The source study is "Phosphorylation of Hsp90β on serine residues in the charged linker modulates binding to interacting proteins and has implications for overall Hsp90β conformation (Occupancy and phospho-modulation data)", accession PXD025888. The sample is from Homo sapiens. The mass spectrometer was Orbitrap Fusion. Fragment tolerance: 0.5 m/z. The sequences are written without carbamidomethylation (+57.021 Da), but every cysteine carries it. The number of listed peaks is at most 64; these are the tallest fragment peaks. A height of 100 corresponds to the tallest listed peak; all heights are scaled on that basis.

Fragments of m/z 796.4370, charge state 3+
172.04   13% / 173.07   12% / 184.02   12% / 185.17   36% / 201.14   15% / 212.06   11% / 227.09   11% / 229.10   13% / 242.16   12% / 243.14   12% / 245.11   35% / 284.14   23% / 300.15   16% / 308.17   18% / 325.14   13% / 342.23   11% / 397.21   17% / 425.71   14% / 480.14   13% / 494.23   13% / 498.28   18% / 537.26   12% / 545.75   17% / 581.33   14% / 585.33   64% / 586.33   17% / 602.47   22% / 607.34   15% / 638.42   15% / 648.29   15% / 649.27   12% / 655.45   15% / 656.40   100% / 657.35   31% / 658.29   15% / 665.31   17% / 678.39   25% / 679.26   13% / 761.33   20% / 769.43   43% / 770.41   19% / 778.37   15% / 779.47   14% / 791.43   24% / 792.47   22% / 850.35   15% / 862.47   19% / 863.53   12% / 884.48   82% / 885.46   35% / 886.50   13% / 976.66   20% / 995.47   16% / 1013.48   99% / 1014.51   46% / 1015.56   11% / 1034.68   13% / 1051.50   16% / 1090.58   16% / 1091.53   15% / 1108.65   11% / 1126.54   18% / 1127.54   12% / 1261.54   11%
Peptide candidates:
1. GNPPLWLALANNLEDIASTLVR[Label:13C(6)15N(4)]	99%
PTMs: a heavy SILAC label on R22 | From protein: Rabankyrin-5 (ANKFY1, Q9P2R3) | Protein positions: 688-709 | Taxon: Homo sapiens
Ion assignments:
mz,ion
185.17,y(1)
284.14,y(2)
397.21,y(3)
498.28,y(4)
585.33,y(5)
656.40,y(6)
769.43,y(7)
884.48,y(8)
1013.48,y(9)
1126.54,y(10)
862.47,y(16)++
172.04,b(2)
665.31,b(6)
778.37,b(7)
1261.54,b(12)
995.47,y(9)-H2O
648.29,b(6)-NH3
1108.65,y(20)++ or y(10)-H2O
586.33,y(5) 13C
657.35,y(6) 13C
770.41,y(7) 13C
885.46,y(8) 13C
1014.51,y(9) 13C
1127.54,y(10) 13C